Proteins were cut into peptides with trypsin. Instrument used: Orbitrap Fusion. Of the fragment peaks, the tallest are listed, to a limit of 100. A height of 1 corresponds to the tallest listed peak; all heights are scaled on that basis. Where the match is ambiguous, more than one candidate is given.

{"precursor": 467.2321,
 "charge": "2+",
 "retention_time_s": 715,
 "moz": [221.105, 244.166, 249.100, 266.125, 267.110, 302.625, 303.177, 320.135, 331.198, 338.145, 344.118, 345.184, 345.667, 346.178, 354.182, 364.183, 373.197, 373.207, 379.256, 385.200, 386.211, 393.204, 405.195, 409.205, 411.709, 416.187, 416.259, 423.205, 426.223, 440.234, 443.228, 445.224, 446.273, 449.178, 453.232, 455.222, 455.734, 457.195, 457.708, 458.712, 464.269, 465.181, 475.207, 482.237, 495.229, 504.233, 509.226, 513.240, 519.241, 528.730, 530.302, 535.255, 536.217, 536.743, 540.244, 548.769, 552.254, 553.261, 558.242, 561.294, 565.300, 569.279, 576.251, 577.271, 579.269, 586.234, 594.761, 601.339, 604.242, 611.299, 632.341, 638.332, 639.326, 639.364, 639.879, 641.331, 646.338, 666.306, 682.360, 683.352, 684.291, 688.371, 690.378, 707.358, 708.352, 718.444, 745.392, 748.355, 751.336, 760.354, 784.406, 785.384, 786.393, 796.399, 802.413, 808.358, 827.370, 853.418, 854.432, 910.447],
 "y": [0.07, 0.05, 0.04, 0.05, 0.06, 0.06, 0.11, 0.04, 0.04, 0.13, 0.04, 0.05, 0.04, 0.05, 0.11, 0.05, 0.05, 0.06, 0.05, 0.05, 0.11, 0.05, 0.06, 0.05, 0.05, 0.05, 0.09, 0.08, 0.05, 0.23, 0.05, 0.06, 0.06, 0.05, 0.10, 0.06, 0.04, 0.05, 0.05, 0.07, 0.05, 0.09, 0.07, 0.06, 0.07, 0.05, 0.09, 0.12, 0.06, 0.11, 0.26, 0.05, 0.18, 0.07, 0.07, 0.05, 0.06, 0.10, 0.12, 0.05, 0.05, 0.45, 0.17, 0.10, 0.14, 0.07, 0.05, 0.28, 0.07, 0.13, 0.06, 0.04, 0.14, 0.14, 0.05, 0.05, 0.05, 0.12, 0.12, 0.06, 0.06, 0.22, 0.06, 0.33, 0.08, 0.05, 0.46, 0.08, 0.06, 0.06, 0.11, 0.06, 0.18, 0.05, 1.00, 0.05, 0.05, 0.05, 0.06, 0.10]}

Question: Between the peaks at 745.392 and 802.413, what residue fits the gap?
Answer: The distance between the peaks is 57.021, which fits the residue mass of glycine (G), 57.021.

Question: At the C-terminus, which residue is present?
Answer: That is arginine (R).

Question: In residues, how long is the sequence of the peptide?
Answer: A total of 9 residues.

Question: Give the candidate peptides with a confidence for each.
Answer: MGGSANIQR (high, 99%)

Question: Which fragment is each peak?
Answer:
303.18,y2
373.20,y7 2+
416.26,y3
458.71,parent-NH3 2+
530.30,y4
601.34,y5
688.37,y6
745.39,y7
784.41,y8-H2O
785.38,y8-NH3
802.41,y8

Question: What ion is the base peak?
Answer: Identity of m/z 802.413: y8 - the last 8 residues (GGSANIQR), charge 1+.

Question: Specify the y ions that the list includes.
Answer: y2, y3, y4, y5, y6, y7 and y8.